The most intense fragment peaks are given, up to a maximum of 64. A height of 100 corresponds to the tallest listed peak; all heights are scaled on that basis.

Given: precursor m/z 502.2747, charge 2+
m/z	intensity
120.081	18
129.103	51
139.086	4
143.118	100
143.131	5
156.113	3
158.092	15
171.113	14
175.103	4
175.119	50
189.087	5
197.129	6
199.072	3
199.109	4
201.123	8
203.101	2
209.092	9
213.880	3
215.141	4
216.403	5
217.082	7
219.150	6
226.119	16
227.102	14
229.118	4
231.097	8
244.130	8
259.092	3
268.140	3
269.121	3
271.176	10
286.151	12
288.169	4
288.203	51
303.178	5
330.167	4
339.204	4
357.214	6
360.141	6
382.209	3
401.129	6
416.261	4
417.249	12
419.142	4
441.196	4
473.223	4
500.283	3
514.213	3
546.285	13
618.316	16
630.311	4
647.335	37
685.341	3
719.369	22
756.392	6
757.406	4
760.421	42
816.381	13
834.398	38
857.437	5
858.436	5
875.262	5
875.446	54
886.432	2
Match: KDLTEELR
P(correct): 0.99
Other candidates: nothing close
Mods: none; Theoretical neutral mass: 1002.5346 Da; Precursor mass error: +0.3 ppm; Bond coverage: 7 of 7; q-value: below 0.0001; Source protein: DNA-directed RNA polymerase subunit beta (rpoB, B4EYU9); Protein positions: 958-965; Organism: Proteus mirabilis; Measured neutral mass: 1002.535 Da; Order not fixed by the main ion series: none
Assigned peaks: 158.092 -> y1-NH3 | 175.119 -> y1 | 197.129 -> LT-H2O internal | 201.123 -> DL-CO internal | 203.101 -> TE-CO internal | 215.141 -> LT internal | 226.119 -> b2-H2O | 227.102 -> b2-NH3 | 229.118 -> DL internal | 231.097 -> TE internal | 244.130 -> b2 | 259.092 -> EE internal | 271.176 -> y2-NH3 | 288.203 -> y2 | 330.167 -> DLT internal | 339.204 -> b3-H2O | 357.214 -> b3 | 360.141 -> TEE internal | 417.249 -> y3 | 473.223 -> LTEE internal | 546.285 -> y4 | 630.311 -> y5-NH3 | 647.335 -> y5 | 760.421 -> y6 | 857.437 -> y7-H2O | 858.436 -> y7-H2O 13C | 875.446 -> y7

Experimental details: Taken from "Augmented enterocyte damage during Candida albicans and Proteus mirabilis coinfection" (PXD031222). Species in the dataset: Candida albicans and Proteus mirabilis HI4320. Sample details: strain: HI4320; medium: KBM cell culture medium; treatment: none (unconditioned medium); time: 5 h. Digestion was done with trypsin. Analysis was carried out on Q Exactive HF.